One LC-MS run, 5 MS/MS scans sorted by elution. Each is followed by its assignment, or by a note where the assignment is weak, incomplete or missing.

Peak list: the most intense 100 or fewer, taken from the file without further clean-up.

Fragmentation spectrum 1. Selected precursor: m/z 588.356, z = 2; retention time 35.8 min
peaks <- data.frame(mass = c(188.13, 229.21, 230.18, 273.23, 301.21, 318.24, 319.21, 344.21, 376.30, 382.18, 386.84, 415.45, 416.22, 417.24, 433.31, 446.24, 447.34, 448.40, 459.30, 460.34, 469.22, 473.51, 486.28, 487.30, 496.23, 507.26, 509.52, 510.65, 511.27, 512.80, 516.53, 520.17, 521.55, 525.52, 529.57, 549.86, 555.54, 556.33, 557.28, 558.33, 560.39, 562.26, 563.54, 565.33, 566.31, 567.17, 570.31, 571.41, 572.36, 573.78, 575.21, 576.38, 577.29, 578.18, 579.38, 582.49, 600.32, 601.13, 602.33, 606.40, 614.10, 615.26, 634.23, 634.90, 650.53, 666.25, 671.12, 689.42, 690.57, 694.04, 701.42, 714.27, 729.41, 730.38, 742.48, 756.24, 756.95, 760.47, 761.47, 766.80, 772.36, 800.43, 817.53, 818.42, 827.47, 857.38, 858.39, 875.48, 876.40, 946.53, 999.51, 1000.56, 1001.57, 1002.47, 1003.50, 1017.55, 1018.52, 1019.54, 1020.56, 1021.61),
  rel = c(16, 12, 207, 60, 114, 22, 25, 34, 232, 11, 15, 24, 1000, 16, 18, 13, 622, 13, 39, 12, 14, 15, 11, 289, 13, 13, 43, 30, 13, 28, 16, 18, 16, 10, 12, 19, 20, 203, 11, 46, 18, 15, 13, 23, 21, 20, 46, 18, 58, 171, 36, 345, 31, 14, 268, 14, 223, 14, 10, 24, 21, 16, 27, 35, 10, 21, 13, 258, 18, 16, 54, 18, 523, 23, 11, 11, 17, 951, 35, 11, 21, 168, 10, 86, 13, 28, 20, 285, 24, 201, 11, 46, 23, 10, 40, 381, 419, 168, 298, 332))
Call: [TMT6plex]-ADALEAK[TMT6plex] [confident]
Modified residues: a TMT 6/10/11-plex tag on the N-terminus and a TMT 6/10/11-plex tag on K7
Backbone bonds with an ion: 6 of 6
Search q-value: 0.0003
Interpreted peaks: 273.23 = a1, 301.21 = b1, 376.30 = y1, 416.22 = b2, 417.24 = b2 M+1, 447.34 = y2, 448.40 = y2 M+1, 459.30 = a3, 487.30 = b3, 558.33 = y3-18, 572.36 = a4, 576.38 = y3, 577.29 = y3 M+1, 579.38 = parent-18^2, 600.32 = b4, 601.13 = b4 M+1, 689.42 = y4, 690.57 = y4 M+1, 701.42 = a5, 729.41 = b5, 730.38 = b5 M+1, 760.47 = y5, 761.47 = y5 M+1, 800.43 = b6, 875.48 = y6, 876.40 = y6 M+1

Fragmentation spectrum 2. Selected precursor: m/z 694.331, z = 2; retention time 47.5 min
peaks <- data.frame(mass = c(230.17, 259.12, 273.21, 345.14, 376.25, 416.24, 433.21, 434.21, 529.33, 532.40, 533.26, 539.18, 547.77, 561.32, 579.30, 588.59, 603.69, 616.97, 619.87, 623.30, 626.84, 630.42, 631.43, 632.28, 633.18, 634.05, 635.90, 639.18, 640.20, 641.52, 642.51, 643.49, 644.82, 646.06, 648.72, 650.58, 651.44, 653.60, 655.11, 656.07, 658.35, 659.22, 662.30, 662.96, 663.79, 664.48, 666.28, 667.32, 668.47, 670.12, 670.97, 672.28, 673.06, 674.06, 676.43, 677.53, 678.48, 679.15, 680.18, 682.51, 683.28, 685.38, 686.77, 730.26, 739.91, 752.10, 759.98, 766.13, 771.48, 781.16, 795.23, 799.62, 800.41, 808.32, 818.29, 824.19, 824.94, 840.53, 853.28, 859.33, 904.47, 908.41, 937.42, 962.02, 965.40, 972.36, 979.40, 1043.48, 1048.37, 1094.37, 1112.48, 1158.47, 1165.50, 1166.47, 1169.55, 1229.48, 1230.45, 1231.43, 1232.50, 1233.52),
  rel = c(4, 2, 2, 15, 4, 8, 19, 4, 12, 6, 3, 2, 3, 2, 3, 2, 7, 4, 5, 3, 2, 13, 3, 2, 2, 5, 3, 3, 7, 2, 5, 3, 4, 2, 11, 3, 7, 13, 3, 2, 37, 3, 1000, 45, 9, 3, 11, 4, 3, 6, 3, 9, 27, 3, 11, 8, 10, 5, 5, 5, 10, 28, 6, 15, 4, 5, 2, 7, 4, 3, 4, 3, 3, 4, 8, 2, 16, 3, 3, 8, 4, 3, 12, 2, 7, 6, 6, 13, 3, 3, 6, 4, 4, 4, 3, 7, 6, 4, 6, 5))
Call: [TMT6plex]-DAIEC[Carbamidomethyl]FM[Oxidation]TR [probable]
Modified residues: a TMT 6/10/11-plex tag on the N-terminus, carbamidomethylation on C5 and oxidation on M7
Backbone bonds with an ion: 1 of 8
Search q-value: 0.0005
Interpreted peaks: 658.35 = b4, 659.22 = b4 M+1, 685.38 = parent-18^2

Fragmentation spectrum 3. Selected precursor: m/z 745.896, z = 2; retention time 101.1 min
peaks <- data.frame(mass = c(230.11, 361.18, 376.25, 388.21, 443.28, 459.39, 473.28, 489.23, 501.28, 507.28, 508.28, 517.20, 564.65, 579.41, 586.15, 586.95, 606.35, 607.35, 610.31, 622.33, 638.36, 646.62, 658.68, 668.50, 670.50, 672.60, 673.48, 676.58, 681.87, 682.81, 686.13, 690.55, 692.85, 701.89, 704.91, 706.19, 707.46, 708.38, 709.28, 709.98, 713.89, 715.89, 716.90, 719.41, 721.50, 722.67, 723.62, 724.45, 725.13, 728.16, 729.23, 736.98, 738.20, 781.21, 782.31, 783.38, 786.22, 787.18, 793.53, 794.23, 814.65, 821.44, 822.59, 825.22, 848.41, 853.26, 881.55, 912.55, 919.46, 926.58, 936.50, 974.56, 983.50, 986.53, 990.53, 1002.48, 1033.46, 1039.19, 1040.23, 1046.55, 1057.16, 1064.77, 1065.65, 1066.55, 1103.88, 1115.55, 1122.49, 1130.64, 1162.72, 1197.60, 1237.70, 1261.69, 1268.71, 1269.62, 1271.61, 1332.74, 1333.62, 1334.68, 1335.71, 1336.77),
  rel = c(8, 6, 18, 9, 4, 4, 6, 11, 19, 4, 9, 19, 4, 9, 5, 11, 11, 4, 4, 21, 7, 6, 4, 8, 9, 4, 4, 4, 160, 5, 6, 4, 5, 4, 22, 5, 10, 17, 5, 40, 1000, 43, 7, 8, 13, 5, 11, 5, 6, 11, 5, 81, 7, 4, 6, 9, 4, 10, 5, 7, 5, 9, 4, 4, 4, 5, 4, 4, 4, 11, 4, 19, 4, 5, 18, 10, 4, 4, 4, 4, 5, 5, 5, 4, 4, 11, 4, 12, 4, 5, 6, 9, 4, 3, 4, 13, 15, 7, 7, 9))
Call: [TMT6plex]-MFAEIM[Oxidation]M[Oxidation]K[TMT6plex] [likely] / [TMT6plex]-MIM[Oxidation]SFEMK[TMT6plex] [unlikely]
More than one sequence is compatible with the scan.
Interpreted peaks, assuming the first: 736.98 = parent-18^2

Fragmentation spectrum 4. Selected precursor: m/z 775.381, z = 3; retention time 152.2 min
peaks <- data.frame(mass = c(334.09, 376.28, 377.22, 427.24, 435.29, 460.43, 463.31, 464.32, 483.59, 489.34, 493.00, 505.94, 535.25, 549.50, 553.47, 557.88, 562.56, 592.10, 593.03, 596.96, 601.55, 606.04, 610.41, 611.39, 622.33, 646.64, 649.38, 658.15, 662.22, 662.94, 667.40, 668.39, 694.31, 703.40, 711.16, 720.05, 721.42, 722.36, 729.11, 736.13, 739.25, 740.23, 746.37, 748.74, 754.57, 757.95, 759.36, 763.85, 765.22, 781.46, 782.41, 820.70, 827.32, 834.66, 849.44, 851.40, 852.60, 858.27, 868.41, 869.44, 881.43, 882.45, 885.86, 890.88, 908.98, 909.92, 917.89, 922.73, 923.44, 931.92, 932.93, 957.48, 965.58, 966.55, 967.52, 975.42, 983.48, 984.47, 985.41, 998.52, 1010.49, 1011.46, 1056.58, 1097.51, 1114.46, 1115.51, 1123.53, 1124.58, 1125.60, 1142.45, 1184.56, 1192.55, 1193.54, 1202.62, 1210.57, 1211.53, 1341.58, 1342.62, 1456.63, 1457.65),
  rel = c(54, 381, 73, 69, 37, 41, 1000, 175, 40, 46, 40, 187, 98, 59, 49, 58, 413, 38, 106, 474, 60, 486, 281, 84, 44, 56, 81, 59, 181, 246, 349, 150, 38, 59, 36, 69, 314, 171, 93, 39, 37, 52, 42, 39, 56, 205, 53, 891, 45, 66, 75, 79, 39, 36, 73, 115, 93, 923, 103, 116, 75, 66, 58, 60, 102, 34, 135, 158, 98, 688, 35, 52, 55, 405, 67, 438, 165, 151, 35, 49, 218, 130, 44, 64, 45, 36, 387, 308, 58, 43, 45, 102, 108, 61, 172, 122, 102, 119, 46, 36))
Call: [TMT6plex]-ASFSVC[Carbamidomethyl]ELSMDSNGFSK[TMT6plex] [confident]
Modified residues: a TMT 6/10/11-plex tag on the N-terminus, carbamidomethylation on C6 and a TMT 6/10/11-plex tag on K17
Backbone bonds with an ion: 14 of 16
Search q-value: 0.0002
Interpreted peaks: 376.28 = y1, 377.22 = y1 M+1, 463.31 = y2, 464.32 = y2 M+1, 505.94 = b7^2, 535.25 = b3, 557.88 = y8^2, 562.56 = b8^2, 596.96 = b9-18^2, 606.04 = b9^2, 610.41 = y3, 611.39 = y3 M+1, 622.33 = b4, 667.40 = y4, 668.39 = y4 M+1, 703.40 = b5-18, 721.42 = b5, 729.11 = b11^2, 781.46 = y5, 851.40 = y6-17, 858.27 = b14^2, 868.41 = y6, 881.43 = b6, 931.92 = b15^2, 965.58 = y7-18, 975.42 = b16^2, 983.48 = y7, 1010.49 = b7, 1011.46 = b7 M+1, 1097.51 = y8-17, 1114.46 = y8, 1115.51 = y8 M+1, 1123.53 = b8, 1124.58 = b8 M+1, 1184.56 = y9-17, 1192.55 = b9-18, 1210.57 = b9, 1211.53 = b9 M+1, 1341.58 = b10, 1456.63 = b11, 1457.65 = b11 M+1

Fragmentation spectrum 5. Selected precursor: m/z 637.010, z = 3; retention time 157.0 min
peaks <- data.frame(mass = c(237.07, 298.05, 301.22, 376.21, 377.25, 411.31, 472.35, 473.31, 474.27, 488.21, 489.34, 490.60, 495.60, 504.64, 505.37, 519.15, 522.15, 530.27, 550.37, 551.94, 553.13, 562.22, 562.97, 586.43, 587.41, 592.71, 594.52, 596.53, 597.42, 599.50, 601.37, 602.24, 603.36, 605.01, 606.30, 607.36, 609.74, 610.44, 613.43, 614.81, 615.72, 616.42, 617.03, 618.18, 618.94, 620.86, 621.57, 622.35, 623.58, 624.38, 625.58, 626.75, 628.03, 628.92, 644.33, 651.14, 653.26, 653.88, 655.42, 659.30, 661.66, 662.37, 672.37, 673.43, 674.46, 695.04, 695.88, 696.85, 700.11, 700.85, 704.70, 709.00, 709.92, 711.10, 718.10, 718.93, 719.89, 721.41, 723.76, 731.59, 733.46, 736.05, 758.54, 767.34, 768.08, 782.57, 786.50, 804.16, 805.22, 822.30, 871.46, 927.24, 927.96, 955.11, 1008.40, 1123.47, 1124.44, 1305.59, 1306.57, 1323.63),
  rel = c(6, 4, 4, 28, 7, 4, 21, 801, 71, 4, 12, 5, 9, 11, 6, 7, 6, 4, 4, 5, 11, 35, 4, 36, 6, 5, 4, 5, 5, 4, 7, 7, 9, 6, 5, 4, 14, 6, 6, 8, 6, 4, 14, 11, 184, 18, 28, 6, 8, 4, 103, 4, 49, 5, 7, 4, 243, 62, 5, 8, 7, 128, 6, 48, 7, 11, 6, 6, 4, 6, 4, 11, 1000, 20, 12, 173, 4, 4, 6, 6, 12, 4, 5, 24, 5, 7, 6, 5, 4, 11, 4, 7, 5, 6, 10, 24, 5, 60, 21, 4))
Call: [TMT6plex]-ASMSDTWDLSLPK[TMT6plex] [confident]
Modified residues: a TMT 6/10/11-plex tag on the N-terminus and a TMT 6/10/11-plex tag on K13
Backbone bonds with an ion: 5 of 12
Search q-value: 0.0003
Interpreted peaks: 376.21 = y1, 377.25 = y1 M+1, 473.31 = y2, 474.27 = y2 M+1, 562.22 = b8^2, 586.43 = y3, 587.41 = y3 M+1, 618.94 = b9^2, 653.26 = b10-18^2, 662.37 = b10^2, 673.43 = y4, 674.46 = y4 M+1, 709.92 = b11-18^2, 718.93 = b11^2, 767.34 = b12^2, 1123.47 = b8, 1124.44 = b8 M+1, 1305.59 = b10-18, 1306.57 = b10-18 M+1

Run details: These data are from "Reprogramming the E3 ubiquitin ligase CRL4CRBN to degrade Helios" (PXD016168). The sample under study is from Homo sapiens. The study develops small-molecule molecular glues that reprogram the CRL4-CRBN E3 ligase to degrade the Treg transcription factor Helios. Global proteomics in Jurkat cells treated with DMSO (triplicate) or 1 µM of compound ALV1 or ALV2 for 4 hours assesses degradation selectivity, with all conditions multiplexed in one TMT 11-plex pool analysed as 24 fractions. Experimental condition: run type: fraction series; strain: Jurkat; material: cells; health: T-cell acute lymphoblastic leukemia cell line; time: 4 hours; tmt channels: vehicle (DMSO) x3, ALV1 1 µM, ALV2 1 µM; fraction: 5. Digestion: trypsin. Instrument: Orbitrap Fusion Lumos; fragmentation: CID. Fragment masses are of low resolution, good to about 0.5 m/z.